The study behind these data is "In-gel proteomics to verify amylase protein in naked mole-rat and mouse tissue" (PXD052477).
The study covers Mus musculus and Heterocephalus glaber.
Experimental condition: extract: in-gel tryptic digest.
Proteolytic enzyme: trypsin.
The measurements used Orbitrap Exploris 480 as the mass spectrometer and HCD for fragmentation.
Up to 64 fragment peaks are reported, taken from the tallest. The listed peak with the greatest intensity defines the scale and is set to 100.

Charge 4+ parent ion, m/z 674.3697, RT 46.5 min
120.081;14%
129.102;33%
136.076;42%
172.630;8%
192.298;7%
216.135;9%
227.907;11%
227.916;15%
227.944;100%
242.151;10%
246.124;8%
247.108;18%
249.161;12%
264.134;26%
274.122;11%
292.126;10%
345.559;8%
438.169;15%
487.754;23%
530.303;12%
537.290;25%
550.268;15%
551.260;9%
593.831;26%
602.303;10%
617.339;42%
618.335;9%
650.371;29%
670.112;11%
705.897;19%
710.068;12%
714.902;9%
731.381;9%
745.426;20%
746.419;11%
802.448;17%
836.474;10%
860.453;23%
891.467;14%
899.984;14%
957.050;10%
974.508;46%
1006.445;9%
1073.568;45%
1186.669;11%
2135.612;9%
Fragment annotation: 136.076 Y immonium | 216.135 int. SK | 242.151 int. LQ | 264.134 a2 | 274.122 b2-H2O | 292.126 b2 | 438.169 b3-NH3 | 487.754 y8 2+ | 530.303 y4 | 537.290 y9 2+ | 550.268 b4-H2O | 551.260 b4-NH3 | 593.831 y10 2+ | 617.339 y5 | 650.371 y11 2+ | 670.112 precursor-NH3 4+ | 705.897 y12-NH3 2+ | 745.426 y6 | 802.448 b13-H2O 2+ | 860.453 y7 | 891.467 y15-NH3 2+ | 899.984 y15 2+ | 974.508 y8 | 1073.568 y9 | 1186.669 y10
Call: QYYLSKIEELQLIVNDKSQNLR, 90%
PTMs: none
Chemical formula: C120H196N32O38
Mass error: +4.0 ppm
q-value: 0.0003
Observed mass: 2693.450 Da
Stretches of unproven order: Q1-Y2, Y3-I7, E8-Q11, Q19-R22